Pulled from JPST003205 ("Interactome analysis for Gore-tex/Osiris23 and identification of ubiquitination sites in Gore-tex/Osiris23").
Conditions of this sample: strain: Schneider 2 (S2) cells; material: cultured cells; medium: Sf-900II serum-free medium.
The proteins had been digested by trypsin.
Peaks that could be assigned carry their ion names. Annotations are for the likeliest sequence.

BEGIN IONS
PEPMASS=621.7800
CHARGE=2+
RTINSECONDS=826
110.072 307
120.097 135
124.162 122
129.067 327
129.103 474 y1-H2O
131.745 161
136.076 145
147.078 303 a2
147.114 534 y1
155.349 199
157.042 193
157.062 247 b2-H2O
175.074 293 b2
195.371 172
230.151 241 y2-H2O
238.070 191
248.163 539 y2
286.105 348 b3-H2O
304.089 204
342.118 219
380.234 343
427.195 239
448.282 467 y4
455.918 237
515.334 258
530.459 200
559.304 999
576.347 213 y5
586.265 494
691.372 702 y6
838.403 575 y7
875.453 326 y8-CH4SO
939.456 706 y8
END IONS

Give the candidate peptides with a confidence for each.
SSETM[Oxidation]DQSITK, almost certain, 99%